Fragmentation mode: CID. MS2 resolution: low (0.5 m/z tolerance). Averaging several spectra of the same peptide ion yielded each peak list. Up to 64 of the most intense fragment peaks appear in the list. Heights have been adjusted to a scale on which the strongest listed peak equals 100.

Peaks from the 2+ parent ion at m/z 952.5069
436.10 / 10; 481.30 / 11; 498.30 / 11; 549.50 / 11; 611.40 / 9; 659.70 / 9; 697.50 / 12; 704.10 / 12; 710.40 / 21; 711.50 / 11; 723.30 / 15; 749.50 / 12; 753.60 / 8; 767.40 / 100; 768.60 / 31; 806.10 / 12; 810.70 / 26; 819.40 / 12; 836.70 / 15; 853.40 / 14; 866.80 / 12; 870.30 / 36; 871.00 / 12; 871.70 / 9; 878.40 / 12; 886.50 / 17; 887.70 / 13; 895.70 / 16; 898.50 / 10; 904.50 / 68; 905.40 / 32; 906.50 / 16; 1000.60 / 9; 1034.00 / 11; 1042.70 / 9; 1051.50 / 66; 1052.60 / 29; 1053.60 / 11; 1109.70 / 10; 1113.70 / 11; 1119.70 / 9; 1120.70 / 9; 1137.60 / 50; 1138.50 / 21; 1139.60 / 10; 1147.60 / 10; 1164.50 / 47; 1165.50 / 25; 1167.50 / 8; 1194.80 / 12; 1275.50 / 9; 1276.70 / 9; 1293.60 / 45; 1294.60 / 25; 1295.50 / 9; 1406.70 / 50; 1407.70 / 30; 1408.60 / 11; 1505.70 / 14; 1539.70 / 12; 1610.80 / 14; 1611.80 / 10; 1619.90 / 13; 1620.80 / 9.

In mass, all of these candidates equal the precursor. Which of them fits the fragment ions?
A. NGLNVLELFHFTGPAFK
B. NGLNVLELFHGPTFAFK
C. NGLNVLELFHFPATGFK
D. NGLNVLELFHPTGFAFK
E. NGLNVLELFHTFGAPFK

NGLNVLELFHGPTFAFK, candidate B.

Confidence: 99%
Annotated peaks:
  710.40 y6
  767.40 y7
  904.50 y8
  1051.50 y9
  1164.50 y10
  1293.60 y11
  1406.70 y12
  704.10 y12++
  1505.70 y13
  753.60 y13++
  1619.90 y14
  895.70 y16++
  498.30 b5
  611.40 b6
  853.40 b8
  1000.60 b9
  1137.60 b10
  1539.70 b14
  1610.80 b15
  1147.60 y10-NH3
  481.30 b5-NH3
  723.30 b7-NH3
  886.50 y8-H2O or y16-H2O++
  711.50 y6 isotope
  768.60 y7 isotope
  905.40 y8 isotope
  1052.60 y9 isotope
  1138.50 b10 isotope
  1165.50 y10 isotope
  1294.60 y11 isotope
  1407.70 y12 isotope
  1611.80 b15 isotope
  1620.80 y14 isotope